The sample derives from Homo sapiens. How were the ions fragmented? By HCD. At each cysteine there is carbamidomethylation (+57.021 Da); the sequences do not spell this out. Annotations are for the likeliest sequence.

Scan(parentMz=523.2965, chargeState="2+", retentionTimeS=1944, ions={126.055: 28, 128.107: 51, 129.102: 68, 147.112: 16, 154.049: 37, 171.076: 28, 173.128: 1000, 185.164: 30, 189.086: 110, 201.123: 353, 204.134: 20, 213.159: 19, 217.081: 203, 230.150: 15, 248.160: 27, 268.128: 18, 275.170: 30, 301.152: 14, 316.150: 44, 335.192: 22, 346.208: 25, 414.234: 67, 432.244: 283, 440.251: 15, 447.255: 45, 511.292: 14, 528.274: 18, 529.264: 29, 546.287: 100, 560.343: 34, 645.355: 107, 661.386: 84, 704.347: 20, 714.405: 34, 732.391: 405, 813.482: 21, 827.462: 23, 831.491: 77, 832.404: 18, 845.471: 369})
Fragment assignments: {"a(2)": 173.128, "y(7)": 732.391, "y(8)": 845.471, "b(2)": 201.123, "y(4)": 432.244, "int ST": 189.086, "y(6)": 645.355, "y(5)": 546.287, "y(1)-18": 129.102, "y(4)-18": 414.234, "int VI-28": 185.164, "y(5)-17": 529.264, "int ST-18": 171.076, "y(2)": 248.160, "y(8)-18": 827.462, "y(3)": 335.192, "int VI": 213.159, "y(5)-18": 528.274, "y(1)": 147.112, "y(2)-18": 230.150, "int SVN": 301.152}
Peptide: TVISVNPSTK, probability 99%
Modifications: none
Calculated mass: 1044.5815 Da
From protein: Vascular cell adhesion protein 1 (VCAM1, P19320)
Position in protein: 226-235
Observed mass: 1044.578 Da